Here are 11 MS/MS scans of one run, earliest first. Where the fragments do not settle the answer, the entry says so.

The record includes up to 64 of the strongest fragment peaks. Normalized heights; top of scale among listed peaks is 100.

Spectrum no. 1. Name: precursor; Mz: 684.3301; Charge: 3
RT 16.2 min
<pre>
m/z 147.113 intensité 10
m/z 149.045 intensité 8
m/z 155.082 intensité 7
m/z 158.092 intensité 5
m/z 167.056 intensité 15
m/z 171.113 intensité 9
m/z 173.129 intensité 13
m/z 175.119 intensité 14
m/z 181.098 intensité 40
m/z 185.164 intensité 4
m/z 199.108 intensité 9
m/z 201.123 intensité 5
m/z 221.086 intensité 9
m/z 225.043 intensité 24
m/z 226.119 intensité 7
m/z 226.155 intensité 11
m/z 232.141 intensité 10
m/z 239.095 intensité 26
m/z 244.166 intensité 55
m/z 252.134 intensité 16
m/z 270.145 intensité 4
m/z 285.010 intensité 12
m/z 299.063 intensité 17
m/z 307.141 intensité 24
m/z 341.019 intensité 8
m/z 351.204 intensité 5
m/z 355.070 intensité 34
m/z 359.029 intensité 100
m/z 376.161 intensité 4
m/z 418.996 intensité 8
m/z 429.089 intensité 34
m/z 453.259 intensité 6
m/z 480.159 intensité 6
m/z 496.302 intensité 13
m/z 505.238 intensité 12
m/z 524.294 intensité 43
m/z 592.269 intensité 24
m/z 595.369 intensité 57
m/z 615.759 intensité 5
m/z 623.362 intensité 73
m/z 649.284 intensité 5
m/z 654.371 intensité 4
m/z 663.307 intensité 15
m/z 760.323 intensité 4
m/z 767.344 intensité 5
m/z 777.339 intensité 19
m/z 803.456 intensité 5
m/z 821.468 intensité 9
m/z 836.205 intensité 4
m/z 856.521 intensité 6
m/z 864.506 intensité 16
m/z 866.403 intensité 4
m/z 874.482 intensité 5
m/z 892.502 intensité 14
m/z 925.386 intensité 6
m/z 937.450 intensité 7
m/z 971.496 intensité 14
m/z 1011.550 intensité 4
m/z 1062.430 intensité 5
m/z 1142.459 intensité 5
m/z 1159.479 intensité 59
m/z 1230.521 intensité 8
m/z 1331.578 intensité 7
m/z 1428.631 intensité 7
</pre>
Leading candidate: RAAPGAVPTAPD(-18.01)GMNASGSEGR - 0.85
Explained peaks: 623.362 (b7), 1159.479 (y12), 595.369 (a7), 524.294 (b6), 181.098 (y3^2), 592.269 (y6), 777.339 (y8), 252.134 (int(PTA-H2O)), 864.506 (a10), 663.307 (y7), 892.502 (b10), 175.119 (y1), 496.302 (a6), 505.238 (y5), 232.141 (y2), 821.468 (b9), 1230.521 (y13), 1331.578 (y14), 226.119 (int(APG)), 1428.631 (y15), 453.259 (b5), 803.456 (b9-H2O), 1142.459 (y12-NH3), 1062.430 (y11), 615.759 (y13^2), 874.482 (b10-H2O), 158.092 (y1-NH3), 760.323 (y8-NH3), 270.145 (int(PTA))

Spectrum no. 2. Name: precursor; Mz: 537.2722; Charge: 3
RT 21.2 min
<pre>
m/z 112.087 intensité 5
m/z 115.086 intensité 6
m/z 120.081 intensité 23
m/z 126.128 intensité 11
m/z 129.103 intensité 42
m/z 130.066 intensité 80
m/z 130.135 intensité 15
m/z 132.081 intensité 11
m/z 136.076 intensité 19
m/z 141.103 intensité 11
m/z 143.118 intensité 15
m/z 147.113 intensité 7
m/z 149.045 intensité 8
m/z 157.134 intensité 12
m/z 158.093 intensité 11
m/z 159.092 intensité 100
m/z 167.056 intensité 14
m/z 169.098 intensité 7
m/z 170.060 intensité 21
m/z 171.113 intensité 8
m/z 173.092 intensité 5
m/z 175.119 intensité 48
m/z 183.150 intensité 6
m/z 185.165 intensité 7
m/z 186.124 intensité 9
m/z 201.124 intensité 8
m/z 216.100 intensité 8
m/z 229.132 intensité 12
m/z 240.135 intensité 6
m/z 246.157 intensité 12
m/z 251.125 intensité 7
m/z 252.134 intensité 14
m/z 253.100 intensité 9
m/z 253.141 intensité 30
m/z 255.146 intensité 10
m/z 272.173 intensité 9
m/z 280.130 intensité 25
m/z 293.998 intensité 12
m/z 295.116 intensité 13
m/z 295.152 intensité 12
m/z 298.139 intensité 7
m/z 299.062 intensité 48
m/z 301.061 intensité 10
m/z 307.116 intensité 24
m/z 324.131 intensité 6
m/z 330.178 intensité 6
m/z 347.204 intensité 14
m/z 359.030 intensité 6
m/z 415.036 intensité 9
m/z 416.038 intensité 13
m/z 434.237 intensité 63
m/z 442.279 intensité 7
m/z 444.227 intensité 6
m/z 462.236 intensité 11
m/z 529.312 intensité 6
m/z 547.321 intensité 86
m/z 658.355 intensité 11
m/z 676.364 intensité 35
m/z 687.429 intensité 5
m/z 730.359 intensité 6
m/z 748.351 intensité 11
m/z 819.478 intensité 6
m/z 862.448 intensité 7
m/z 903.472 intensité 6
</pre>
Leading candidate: (+57.02)-EKFATNWELSTAR - 0.45 / EK(+57.02)FATNWELSTAR - 0.20 / E(+57.02)KFATNWELSTAR - 0.05
The fragments leave the site open.
Explained peaks for the first candidate: 159.092 (W immonium), 547.321 (y5), 434.237 (y4), 175.119 (y1), 676.364 (y6), 120.081 (F immonium), 347.204 (y3), 229.132 (y2-NH3), 246.157 (y2), 158.093 (y1-NH3), 658.355 (y6-H2O), 462.236 (b3), 201.124 (int(LS)), 216.100 (int(TN)), 862.448 (y7), 298.139 (b2-NH3), 330.178 (y3-NH3), 730.359 (b6-H2O), 444.227 (b3-H2O), 529.312 (y5-H2O), 112.087 (R-NH3 immonium), 173.092 (int(AT))

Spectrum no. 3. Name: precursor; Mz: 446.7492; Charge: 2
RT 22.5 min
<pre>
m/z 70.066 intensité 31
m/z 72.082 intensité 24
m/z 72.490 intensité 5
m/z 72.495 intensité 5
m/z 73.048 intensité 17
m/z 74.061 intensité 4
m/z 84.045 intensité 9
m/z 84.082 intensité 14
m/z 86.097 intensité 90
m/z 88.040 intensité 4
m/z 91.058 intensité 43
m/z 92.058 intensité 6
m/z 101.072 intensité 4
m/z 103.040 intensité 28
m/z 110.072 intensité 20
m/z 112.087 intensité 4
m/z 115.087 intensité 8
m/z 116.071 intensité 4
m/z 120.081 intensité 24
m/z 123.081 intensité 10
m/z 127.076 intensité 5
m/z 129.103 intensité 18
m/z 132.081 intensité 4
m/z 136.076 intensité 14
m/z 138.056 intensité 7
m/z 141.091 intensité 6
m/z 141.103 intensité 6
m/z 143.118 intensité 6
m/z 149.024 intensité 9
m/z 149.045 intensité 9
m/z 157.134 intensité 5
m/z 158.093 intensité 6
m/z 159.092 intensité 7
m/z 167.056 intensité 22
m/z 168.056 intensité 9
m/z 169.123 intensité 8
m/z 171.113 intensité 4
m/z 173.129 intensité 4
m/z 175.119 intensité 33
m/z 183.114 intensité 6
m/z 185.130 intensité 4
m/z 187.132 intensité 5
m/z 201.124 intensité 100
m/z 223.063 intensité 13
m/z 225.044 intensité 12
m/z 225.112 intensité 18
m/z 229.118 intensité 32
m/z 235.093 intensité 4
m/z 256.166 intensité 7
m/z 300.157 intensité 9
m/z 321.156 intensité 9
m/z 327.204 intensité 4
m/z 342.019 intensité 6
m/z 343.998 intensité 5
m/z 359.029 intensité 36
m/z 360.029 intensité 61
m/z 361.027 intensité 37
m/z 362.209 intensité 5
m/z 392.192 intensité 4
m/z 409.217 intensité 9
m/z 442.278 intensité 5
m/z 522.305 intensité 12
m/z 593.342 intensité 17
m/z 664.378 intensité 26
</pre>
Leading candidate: DLAALAYR - 0.98
Explained peaks: 201.124 (a2), 86.097 (L/I immonium), 175.119 (y1), 229.118 (b2), 664.378 (y6), 593.342 (y5), 136.076 (Y immonium), 522.305 (y4), 321.156 (y2-NH3), 409.217 (y3), 300.157 (b3), 256.166 (int(LAA)), 158.093 (y1-NH3), 88.040 (a1), 392.192 (y3-NH3), 327.204 (int(AALA)), 112.087 (R-NH3 immonium)

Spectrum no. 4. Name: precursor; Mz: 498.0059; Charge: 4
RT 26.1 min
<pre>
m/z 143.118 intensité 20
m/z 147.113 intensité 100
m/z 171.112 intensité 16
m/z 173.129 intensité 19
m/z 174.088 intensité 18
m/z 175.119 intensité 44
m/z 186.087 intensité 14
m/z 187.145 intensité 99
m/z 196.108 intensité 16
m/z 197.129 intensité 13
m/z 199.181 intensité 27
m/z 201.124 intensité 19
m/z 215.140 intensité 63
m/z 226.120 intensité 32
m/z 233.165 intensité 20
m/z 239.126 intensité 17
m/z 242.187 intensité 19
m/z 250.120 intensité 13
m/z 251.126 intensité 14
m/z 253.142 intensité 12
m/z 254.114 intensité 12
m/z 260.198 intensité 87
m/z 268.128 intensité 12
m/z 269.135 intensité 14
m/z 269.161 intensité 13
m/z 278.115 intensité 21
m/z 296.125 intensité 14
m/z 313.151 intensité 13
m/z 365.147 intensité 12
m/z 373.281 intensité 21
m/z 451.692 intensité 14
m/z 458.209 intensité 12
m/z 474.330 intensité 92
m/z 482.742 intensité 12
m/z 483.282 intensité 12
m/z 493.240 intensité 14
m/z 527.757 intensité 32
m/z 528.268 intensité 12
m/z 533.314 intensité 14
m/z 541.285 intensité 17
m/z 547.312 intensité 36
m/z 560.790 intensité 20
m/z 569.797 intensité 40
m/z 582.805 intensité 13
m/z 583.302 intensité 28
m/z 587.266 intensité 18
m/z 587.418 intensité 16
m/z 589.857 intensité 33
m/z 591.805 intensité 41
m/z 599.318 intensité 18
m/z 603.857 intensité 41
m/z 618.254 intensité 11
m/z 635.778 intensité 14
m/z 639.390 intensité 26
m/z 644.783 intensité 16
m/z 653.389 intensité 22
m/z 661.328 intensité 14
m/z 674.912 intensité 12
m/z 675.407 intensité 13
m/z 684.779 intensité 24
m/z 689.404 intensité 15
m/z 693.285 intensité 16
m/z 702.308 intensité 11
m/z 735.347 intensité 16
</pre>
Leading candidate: NSKYNSLTINNDITLLK and a calcium ion in place of two protons (+37.947 Da), position not fixed by the fragments - 0.90
Explained peaks: 147.113 (y1), 187.145 (y3^2), 474.330 (y4), 260.198 (y2), 591.805 (y10^2), 373.281 (y3), 242.187 (y2-H2O), 174.088 (a2), 541.285 (y9^2), 693.285 (b12-NH3^2), 587.418 (y5), 493.240 (b4), 582.805 (y10-H2O^2), 313.151 (b3-NH3), 365.147 (int(YNS))

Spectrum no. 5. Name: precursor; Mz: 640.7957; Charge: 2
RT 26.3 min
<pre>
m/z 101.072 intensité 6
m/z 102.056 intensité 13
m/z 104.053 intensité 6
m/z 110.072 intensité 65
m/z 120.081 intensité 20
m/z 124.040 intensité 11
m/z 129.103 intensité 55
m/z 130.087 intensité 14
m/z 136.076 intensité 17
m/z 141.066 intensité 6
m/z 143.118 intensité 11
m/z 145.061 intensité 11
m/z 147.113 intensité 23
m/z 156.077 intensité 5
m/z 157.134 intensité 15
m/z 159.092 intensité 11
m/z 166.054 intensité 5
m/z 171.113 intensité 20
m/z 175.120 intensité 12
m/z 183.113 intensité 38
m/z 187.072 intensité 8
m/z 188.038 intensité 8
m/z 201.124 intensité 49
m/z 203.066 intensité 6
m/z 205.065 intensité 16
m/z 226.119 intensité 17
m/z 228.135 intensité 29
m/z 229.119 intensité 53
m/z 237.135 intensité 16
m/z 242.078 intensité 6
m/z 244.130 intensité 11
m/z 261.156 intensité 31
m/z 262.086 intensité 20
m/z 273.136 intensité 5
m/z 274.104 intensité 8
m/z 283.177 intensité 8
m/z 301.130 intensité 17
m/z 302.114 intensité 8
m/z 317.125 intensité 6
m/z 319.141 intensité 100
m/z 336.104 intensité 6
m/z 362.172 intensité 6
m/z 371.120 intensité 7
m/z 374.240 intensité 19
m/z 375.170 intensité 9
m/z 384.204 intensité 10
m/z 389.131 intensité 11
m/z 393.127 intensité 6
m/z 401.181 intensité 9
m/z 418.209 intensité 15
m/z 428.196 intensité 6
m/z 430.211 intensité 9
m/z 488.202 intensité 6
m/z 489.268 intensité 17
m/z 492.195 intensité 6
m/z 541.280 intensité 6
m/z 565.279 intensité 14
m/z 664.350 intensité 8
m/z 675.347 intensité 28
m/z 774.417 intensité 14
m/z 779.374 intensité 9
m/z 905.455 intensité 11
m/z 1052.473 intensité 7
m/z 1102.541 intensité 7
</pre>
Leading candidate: LDSGEDVFVHY - 0.99
Explained peaks: 319.141 (y2), 110.072 (H immonium), 229.119 (b2), 201.124 (a2), 120.081 (F immonium), 136.076 (Y immonium), 301.130 (y2-H2O), 418.209 (y3), 565.279 (y4), 102.056 (E immonium), 389.131 (int(DSGE)), 384.204 (int(FVH)), 779.374 (y6), 274.104 (int(SGE)), 664.350 (y5), 1052.473 (y9), 362.172 (int(DVF))

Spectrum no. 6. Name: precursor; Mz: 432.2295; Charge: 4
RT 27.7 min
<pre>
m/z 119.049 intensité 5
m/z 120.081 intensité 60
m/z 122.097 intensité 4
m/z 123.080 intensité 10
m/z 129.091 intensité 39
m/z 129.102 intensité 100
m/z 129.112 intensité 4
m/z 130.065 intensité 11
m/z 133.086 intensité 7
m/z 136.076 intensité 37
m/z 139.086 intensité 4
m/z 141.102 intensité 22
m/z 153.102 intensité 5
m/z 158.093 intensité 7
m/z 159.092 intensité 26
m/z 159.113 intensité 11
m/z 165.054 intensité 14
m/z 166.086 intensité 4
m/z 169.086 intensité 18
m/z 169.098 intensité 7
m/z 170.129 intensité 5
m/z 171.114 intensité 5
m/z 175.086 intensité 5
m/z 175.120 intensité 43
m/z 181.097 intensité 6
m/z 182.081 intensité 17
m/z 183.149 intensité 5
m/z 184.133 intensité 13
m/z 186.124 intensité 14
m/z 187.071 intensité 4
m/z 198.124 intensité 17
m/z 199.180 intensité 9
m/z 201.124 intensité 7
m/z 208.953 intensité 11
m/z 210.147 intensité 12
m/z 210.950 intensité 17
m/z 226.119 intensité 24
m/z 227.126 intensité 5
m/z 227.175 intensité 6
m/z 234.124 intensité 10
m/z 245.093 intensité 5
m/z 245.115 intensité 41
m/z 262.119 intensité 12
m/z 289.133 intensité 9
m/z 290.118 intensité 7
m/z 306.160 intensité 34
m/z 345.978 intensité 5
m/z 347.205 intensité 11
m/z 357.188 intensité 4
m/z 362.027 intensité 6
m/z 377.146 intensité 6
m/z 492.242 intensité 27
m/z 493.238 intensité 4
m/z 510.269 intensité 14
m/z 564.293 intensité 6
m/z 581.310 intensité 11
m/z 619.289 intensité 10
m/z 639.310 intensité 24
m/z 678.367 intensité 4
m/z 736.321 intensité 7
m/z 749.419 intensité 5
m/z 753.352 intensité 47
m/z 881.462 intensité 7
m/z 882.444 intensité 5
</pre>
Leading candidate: (+57.02)-IGKNFDLKNFWMR - 0.45 / IGK(+57.02)NFDLKNFWMR - 0.15 / IGKNFDLK(+57.02)NFWMR - 0.10 / IGKNFD(+57.02)LKNFWMR - 0.05
The fragments leave the site open.
Explained peaks for the first candidate: 120.081 (F immonium), 753.352 (y5), 175.120 (y1), 306.160 (y2), 492.242 (y3), 159.092 (W immonium), 639.310 (y4), 289.133 (y2-NH3), 736.321 (y5-NH3), 158.093 (y1-NH3), 377.146 (int(NFD)), 227.126 (b4-NH3^2), 171.114 (b1)

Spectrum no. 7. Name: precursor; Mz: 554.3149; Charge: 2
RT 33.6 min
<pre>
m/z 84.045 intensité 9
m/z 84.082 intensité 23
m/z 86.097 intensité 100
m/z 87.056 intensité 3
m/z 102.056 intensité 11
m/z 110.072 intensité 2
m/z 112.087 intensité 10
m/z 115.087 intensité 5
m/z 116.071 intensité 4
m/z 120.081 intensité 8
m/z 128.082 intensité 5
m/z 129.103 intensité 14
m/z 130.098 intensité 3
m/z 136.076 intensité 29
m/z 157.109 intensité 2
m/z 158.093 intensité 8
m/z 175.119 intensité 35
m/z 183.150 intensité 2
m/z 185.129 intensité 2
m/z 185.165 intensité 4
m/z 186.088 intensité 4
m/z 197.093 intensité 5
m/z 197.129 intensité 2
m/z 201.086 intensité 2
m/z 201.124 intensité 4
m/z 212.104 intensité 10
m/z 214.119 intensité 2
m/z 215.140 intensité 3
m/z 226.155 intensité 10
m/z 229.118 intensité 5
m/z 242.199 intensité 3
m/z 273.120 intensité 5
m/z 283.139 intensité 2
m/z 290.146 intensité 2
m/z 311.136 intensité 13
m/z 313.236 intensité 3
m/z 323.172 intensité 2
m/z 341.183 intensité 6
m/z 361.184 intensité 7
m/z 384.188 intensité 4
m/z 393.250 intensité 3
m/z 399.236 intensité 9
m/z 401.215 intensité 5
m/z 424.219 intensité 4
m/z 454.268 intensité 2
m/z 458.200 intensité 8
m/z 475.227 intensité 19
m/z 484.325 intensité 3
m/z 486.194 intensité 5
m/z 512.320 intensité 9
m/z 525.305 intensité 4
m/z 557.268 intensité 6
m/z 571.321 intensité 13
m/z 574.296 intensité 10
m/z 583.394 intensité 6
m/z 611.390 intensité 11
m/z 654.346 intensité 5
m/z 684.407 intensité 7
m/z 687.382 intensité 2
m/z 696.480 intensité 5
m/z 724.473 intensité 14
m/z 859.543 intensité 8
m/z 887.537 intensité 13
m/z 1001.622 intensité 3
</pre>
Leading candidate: (+27.99)-APNLLGLPER - 0.90
Explained peaks: 86.097 (L/I immonium), 175.119 (y1), 311.136 (b3), 571.321 (y5), 102.056 (E immonium), 112.087 (R-NH3 immonium), 84.045 (E-H2O immonium), 158.093 (y1-NH3), 684.407 (y6), 197.093 (b2), 401.215 (y3), 384.188 (y3-NH3), 424.219 (b4), 87.056 (N immonium), 157.109 (y1-H2O), 283.139 (a3)

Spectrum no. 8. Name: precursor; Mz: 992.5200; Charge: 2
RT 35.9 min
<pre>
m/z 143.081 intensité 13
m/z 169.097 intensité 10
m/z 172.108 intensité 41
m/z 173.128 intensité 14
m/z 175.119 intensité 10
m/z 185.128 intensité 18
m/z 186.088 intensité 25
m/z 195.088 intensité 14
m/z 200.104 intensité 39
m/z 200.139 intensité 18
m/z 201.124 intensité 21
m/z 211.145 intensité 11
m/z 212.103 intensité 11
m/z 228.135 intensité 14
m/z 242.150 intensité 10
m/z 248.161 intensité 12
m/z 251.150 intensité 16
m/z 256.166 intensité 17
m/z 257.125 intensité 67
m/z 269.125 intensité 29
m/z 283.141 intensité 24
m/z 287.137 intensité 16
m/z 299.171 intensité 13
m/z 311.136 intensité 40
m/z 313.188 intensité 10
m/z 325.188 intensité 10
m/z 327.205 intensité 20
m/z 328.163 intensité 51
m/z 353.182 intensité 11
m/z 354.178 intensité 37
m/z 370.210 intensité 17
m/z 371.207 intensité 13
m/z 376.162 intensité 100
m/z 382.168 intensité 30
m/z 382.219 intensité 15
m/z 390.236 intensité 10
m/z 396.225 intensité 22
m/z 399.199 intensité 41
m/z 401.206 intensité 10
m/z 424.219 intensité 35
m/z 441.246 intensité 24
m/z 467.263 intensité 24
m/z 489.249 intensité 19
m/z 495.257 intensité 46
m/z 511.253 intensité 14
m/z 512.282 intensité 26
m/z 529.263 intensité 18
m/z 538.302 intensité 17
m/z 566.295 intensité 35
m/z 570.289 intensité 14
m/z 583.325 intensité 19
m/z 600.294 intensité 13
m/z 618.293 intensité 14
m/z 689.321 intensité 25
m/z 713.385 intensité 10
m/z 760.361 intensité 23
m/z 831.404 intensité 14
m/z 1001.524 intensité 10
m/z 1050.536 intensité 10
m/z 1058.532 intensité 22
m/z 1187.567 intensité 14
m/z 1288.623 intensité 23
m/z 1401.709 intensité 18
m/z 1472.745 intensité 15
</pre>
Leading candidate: AANAALALTEGGLAAAEIHGY - 0.90
Explained peaks: 376.162 (y3), 257.125 (b3), 328.163 (b4), 495.257 (b6-NH3), 399.199 (b5), 311.136 (b4-NH3), 566.295 (b7-NH3), 382.168 (b5-NH3), 512.282 (b6), 186.088 (int(AN)), 689.321 (y6), 760.361 (y7), 1288.623 (y13), 1058.532 (y11), 327.205 (int(AALA)), 583.325 (b7), 489.249 (y4), 185.128 (int(AL)), 1401.709 (y14), 370.210 (int(NAAL)), 256.166 (int(AAL)), 251.150 (int(IH)), 1472.745 (y15), 1187.567 (y12), 618.293 (y5), 195.088 (int(HG)), 831.404 (y8), 228.135 (int(GGL)), 371.207 (a5), 299.171 (int(GGLA)), 143.081 (b2), 401.206 (int(LTEG)), 242.150 (int(GLA)), 1001.524 (y10), 313.188 (int(GLAA))

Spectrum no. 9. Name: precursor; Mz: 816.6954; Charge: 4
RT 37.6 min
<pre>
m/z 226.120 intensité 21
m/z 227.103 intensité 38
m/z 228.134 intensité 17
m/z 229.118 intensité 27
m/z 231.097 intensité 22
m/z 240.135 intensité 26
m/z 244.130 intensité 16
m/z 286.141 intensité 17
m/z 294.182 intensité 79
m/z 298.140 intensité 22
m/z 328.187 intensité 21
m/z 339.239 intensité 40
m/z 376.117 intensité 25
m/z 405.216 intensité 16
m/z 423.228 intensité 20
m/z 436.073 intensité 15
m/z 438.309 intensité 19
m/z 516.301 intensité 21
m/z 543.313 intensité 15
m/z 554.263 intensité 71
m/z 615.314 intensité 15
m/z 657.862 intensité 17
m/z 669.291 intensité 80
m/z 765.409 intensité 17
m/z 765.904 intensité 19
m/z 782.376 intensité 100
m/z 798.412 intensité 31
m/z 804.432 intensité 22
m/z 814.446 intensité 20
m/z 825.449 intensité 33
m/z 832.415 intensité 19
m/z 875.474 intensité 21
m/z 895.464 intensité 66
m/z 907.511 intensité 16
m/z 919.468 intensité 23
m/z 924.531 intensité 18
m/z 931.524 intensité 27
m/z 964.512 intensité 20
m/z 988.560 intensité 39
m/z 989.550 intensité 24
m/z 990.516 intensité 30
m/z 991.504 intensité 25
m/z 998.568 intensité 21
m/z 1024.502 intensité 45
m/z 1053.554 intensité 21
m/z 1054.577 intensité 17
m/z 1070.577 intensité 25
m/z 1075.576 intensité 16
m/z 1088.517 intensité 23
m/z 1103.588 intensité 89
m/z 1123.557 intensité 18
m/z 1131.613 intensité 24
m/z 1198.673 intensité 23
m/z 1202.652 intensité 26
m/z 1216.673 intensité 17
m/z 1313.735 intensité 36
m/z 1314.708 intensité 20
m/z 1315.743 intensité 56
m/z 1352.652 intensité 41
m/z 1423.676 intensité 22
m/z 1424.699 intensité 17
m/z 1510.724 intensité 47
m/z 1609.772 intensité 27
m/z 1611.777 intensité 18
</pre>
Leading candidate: VLDGPAPRPLDALPIKVSAGGDVEIIDMEFK via the M+1 peak - 0.99
Explained peaks: 782.376 (y6), 669.291 (y5), 294.182 (y2), 554.263 (y4), 895.464 (y7), 1315.743 (b13), 1510.724 (y14), 1024.502 (y8), 1352.652 (y12), 339.239 (int(PIK)), 990.516 (b29^3), 1609.772 (y15), 229.118 (int(LD)), 1202.652 (b12), 1070.577 (b22^2), 376.117 (int(DME)), 1131.613 (b11), 1423.676 (y13), 328.187 (b3), 226.120 (int(GPA)), 998.568 (b10-H2O), 423.228 (y3), 438.309 (int(PIKV)), 1123.557 (y9), 286.141 (int(LDG)), 405.216 (y3-H2O)

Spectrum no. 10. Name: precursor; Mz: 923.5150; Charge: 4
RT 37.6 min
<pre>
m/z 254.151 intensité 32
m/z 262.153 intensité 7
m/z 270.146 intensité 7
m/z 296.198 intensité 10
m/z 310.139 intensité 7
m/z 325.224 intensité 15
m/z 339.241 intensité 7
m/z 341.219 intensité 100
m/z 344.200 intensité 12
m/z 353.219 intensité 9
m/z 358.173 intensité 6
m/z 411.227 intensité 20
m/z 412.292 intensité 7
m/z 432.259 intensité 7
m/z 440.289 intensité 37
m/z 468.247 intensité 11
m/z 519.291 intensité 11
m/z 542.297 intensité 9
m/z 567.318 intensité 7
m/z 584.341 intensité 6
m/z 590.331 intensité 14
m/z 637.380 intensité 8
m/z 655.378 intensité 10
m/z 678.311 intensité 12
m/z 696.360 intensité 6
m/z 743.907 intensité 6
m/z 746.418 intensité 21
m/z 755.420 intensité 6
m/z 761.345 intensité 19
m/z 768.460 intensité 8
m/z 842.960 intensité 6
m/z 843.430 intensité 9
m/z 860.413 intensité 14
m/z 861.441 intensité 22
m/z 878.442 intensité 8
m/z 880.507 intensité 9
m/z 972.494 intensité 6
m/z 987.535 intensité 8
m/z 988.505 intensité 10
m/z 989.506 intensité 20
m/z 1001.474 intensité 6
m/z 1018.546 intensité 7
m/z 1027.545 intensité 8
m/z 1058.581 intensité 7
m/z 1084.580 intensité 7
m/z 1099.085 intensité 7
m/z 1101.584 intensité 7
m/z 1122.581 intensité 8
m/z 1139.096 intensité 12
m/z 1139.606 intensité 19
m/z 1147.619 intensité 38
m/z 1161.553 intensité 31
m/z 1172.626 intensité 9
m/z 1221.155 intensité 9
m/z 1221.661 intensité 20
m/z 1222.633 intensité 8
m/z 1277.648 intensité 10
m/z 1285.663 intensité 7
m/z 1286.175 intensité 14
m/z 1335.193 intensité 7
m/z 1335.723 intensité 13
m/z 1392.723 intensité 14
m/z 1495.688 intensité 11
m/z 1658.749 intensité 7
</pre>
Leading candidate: VIQVIGPVVDVEFPPGRLPNIYNALKVNQEENK via the M+2 peak - 0.90
Explained peaks: 341.219 (b3), 1147.619 (y20^2), 440.289 (b4), 254.151 (int(GPV)), 1221.661 (y21^2 iso1), 411.227 (int(PVVD)), 989.506 (y8 iso1), 1139.606 (y20-NH3^2 iso1), 761.345 (y6), 1286.175 (y22^2 iso1), 860.413 (y7), 1392.723 (y24^2), 1139.096 (y20-NH3^2), 296.198 (int(PVV)), 988.505 (y8), 542.297 (y9-H2O^2), 353.219 (int(GPVV)), 1221.155 (y21^2), 1172.626 (y10), 878.442 (y15-H2O^2), 1084.580 (y9-NH3), 1099.085 (y19^2), 1101.584 (y9), 1285.663 (y22^2), 412.292 (a4), 1335.193 (y23^2)

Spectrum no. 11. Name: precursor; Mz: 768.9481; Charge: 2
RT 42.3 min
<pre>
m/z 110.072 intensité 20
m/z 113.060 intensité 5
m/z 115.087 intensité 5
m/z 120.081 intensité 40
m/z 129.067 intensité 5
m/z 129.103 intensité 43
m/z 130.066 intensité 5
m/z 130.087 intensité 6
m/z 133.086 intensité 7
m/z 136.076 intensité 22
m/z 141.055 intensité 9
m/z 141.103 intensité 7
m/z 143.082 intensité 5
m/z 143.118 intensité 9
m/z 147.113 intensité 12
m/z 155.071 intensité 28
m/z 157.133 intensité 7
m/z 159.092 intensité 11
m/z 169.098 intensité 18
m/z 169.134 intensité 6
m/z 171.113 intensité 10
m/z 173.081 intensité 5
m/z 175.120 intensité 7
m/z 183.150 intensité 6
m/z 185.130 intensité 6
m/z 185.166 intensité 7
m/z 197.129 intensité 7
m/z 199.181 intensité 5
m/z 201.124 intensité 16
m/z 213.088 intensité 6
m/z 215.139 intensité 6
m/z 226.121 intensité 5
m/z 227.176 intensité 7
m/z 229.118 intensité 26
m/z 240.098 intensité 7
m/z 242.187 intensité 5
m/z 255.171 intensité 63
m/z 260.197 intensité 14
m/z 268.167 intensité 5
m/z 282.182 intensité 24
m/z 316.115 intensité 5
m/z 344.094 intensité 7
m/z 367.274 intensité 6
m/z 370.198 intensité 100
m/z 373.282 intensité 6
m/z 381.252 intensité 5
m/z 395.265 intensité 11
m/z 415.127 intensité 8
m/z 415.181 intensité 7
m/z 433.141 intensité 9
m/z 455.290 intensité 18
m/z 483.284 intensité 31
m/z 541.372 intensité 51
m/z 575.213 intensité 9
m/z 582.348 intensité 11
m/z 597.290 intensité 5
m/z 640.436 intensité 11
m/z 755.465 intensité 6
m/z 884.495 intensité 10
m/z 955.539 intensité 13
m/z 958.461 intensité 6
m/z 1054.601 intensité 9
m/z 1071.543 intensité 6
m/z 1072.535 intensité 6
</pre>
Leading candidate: (+27.99)-IIDLVAEDVPALLK - 0.85
Explained peaks: 370.198 (b3), 255.171 (b2), 541.372 (y5), 129.103 (y1-H2O), 483.284 (b4), 229.118 (int(ID)), 282.182 (int(PAL)), 169.098 (int(PA)), 201.124 (int(ID-CO)), 260.197 (y2), 955.539 (y9), 147.113 (y1), 395.265 (int(PALL)), 582.348 (b5), 640.436 (y6), 171.113 (int(VA)), 884.495 (y8), 1054.601 (y10), 143.118 (int(VA-CO)), 227.176 (a2), 197.129 (int(VP)), 141.103 (int(PA-CO)), 157.133 (int(AL-CO)), 415.181 (int(VAED)), 185.130 (int(AL)), 373.282 (y3), 169.134 (int(VP-CO)), 130.087 (y1-NH3), 755.465 (y7), 242.187 (y2-H2O), 316.115 (int(AED)), 381.252 (int(VPAL)), 268.167 (int(VPA))

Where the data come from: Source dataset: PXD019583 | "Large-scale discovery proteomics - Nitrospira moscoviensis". Origin (species): Nitrospira moscoviensis. Conditions of this sample: strain: M-1; genome: NZ_CP011801.1; material: cells; medium: NOB mineral salts medium with nitrite; setting: membrane bioreactor, steady state; extract: membrane protein fraction (DDM solubilised). Proteins were cut into peptides with trypsin. The measurements were made on Q Exactive.